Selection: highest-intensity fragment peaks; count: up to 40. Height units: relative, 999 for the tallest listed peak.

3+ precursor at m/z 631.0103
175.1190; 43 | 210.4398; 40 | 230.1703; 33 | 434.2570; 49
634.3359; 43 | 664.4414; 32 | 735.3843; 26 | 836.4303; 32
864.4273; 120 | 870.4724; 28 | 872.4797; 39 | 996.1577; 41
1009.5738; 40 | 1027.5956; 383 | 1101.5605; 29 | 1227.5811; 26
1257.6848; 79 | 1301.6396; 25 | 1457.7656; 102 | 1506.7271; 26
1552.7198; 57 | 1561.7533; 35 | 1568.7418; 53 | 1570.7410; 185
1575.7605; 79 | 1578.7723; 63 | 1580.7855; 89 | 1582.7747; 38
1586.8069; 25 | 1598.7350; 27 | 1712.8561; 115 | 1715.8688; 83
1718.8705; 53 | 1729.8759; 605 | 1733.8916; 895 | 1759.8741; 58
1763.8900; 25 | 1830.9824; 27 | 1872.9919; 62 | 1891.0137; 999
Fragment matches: 175.1190 is y1 +R | 664.4414 is y3 +GK[TMTpro] | 1027.5956 is y6 +PHE | 1257.6848 is y8 +TE | 1457.7656 is y10 +AE | 434.2570 is b1 +[TMTpro]-E | 634.3359 is b3 +AE | 735.3843 is b4 +T | 864.4273 is b5 +E | 1227.5811 is b8 +PHE | 836.4303 is a5 | 1891.0137 is precursor
Rank 1: [TMTpro]-EAETEPHEGK[TMTpro]R [0.99]
Mods: a TMTpro tag on the N-terminus and a TMTpro tag on K10
Error: -0.1 ppm
Share of listed intensity explained: 40%
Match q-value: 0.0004
Species: Python bivittatus

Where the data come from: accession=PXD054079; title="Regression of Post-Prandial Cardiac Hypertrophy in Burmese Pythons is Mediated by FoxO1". Taxonomy: Python bivittatus. Experimental condition: material: heart ventricle tissue; mixed: pooled feeding timepoints (TMT multiplex). Digestion: trypsin. Recorded on Q Exactive HF-X. The software merged each recognised isotope cluster into one peak at charge 1.